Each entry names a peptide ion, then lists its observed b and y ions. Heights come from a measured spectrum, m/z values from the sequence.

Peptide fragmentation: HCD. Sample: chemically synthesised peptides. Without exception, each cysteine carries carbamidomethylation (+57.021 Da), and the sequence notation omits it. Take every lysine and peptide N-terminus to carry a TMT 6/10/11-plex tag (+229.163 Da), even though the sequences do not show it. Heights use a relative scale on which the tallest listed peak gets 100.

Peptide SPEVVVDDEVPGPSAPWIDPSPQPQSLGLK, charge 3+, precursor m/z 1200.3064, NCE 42
317.2022 53 b1
376.2757 65 y1
486.3080 9 y7^2
489.3598 21 y2
543.2976 75 b3
546.3813 78 y3
598.8636 5 y9^2
642.3660 100 b4
659.4653 28 y4
741.4344 94 b5
746.4974 40 y5
840.5028 27 b6
874.5559 6 y6
955.5298 33 b7
971.6087 97 y7
1070.5568 61 b8
1196.7201 25 y9
1199.5994 56 b9
1283.7521 5 y10
1298.6677 21 b10
1380.8048 17 y11
1495.8318 5 y12

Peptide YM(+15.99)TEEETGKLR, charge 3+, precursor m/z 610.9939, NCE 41
175.1190 100 y1
288.2030 6 y2
351.7448 22 y4^2
393.2336 38 b1
402.2687 52 y5^2
466.7899 28 y6^2
531.3113 25 y7^2
540.2689 6 b2
595.8326 50 y8^2
641.3166 5 b3
646.3564 16 y9^2
702.4824 8 y4
719.8741 2 y10^2
770.3592 9 b4
772.3893 5 b9^2
803.5300 9 y5
828.9314 5 b10^2
899.4018 6 b5
1028.4443 3 b6
1061.6152 9 y7
1190.6578 8 y8
1291.7056 8 y9
1438.7410 5 y10

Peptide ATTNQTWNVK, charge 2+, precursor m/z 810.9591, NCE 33
301.2073 47 b1
376.2757 100 y1
402.2550 42 b2
475.3441 32 y2
503.3027 21 b3
589.3871 45 y3
617.3456 20 b4
745.4042 30 b5
775.4664 28 y4
846.4518 43 b6
876.5141 43 y5
1004.5726 22 y6
1118.6156 20 y7
1146.5741 40 b8
1219.6632 19 y8
1245.6425 39 b9
1320.7109 24 y9

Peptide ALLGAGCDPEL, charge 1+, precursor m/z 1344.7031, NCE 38
261.1445 1 y2
301.2073 91 b1
358.1973 12 y3
414.2914 100 b2
473.2242 2 y4
527.3754 46 b3
584.3969 52 b4
655.4340 19 b5
712.4555 11 b6
872.4861 5 b7
987.5131 21 b8

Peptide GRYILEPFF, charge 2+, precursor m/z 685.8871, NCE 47
166.0863 62 y1
287.1917 54 b1
313.1547 100 y2
360.2237 83 b4^2
416.7657 54 b5^2
443.2928 96 b2
481.2870 67 b6^2
529.8134 50 b7^2
606.3561 58 b3
719.4402 58 b4
832.5242 37 b5
961.5668 29 b6

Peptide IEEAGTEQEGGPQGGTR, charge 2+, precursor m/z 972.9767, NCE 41
175.1190 45 y1
276.1666 7 y2
333.1881 10 y3
343.2543 74 b1
390.2096 23 y4
472.2969 87 b2
518.2681 3 y5
601.3395 77 b3
615.3209 20 y6
637.2920 4 y13^2
672.3766 43 b4
729.3638 100 y8
830.4457 23 b6
858.4064 14 y9
959.4883 28 b7
986.4650 25 y10
1087.5469 14 b8
1115.5076 9 y11
1216.5553 14 y12
1273.5768 26 y13
1330.6324 9 b11
1344.6139 22 y14
1473.6565 12 y15
1602.6990 13 y16
1770.8344 4 b16

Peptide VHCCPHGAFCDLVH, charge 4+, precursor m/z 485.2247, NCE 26
156.0768 90 y1
233.6524 9 b2^2
255.1452 9 y2
313.6677 2 b3^2
322.1471 7 y5^2
329.2386 7 b1
340.8283 18 b6^3
359.8355 38 b7^3
368.2292 8 y3
383.5146 37 b8^3
393.6830 4 b4^2
395.6812 10 y6^2
432.5374 9 b9^3
459.7105 1 y8^2
466.2975 7 b2
483.2562 18 y4
485.8809 100 b10^3
491.5338 4 y12^3
510.7389 13 b6^2
524.2232 30 b11^3
528.2400 2 y9^2
539.2496 12 b7^2
561.9179 2 b12^3
574.7682 26 b8^2
576.7664 2 y10^2
643.2868 18 y5
648.3024 14 b9^2
728.3177 2 b10^2
736.7971 6 y12^2
785.8312 35 b11^2
790.3552 9 y6
842.3732 12 b12^2
861.3923 2 y7
918.4138 3 y8

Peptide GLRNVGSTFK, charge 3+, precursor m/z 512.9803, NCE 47
262.1757 3 y2^2
278.6920 49 b3^2
287.1917 42 b1
335.7135 20 b4^2
376.2757 100 y1
385.2477 5 b5^2
400.2757 56 b2
413.7585 7 b6^2
457.2745 5 b7^2
507.7983 5 b8^2
523.3442 65 y2
556.3768 7 b3
581.3325 4 b9^2
624.3918 25 y3
670.4198 4 b4
711.4238 16 y4
768.4453 28 y5
867.5137 7 y6

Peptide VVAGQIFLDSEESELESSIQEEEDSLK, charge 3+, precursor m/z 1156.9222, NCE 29
329.2386 11 b1
376.2757 100 y1
428.3070 16 b2
489.3598 34 y2
499.3441 16 b3
556.3656 5 b4
576.3918 46 y3
603.8062 4 y8^2
684.4242 38 b5
691.4188 36 y4
797.5082 96 b6
820.4614 34 y5
868.4436 4 y13^2
944.5767 66 b7
949.5040 46 y6
1057.6608 66 b8
1078.5465 59 y7
1172.6876 57 b9
1206.6051 80 y8
1259.7197 21 b10
1319.6892 34 y9
1388.7623 29 b11
1406.7212 36 y10
1493.7533 48 y11
1517.8049 29 b12
1604.8369 18 b13
1622.7959 21 y12
1733.8795 25 b14
1735.8799 14 y13
1846.9636 11 b15
1951.9545 2 y15
1976.0062 9 b16

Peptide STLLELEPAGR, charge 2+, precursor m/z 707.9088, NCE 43
175.1190 32 y1
232.1404 8 y2
303.1775 3 y3
317.2022 22 b1
400.2303 100 y4
418.2499 34 b2
529.2729 4 y5
531.3340 41 b3
642.3569 15 y6
644.4180 29 b4
771.3995 6 y7
773.4606 46 b5
884.4836 5 y8
886.5447 10 b6
997.5677 3 y9
1015.5873 6 b7
1098.6154 2 y10

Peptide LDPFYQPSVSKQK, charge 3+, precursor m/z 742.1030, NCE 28
343.2543 12 b1
376.2757 10 y1
431.2997 2 y3^2
458.2812 100 b2
474.8158 7 y4^2
504.3343 6 y2
524.3500 3 y5^2
555.3340 3 b3
616.3923 35 y7^2
680.4216 8 y8^2
702.4024 14 b4
761.9533 10 y9^2
835.4875 3 y10^2
860.9874 4 b11^2
865.4657 9 b5
884.0139 77 y11^2
925.0167 4 b12^2
941.5273 8 y12^2
948.6243 7 y4
993.5243 10 b6
1047.6926 1 y5
1134.7247 1 y6
1231.7775 10 y7

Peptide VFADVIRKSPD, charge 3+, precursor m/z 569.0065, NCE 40
231.0975 24 y2
318.1296 6 y3
329.2386 30 b1
472.7899 5 y6^2
476.3070 16 b2
515.8160 6 b7^2
522.3242 100 y7^2
547.3442 13 b3
579.8376 5 y8^2
615.3562 5 y9^2
662.3711 97 b4
675.3875 16 y4
688.8904 25 y10^2
761.4395 24 b5
874.5236 5 b6
1030.6246 2 b7

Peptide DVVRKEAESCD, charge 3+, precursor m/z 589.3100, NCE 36
134.0448 18 y1
294.0754 61 y2
345.1971 88 b1
350.2212 18 b4^2
381.1075 18 y3
444.2656 32 b2
543.3340 19 b3
593.3714 19 b6^2
661.8322 7 y9^2
693.4113 25 b8^2
711.3665 100 y10^2
736.9273 11 b9^2
1067.4877 6 y7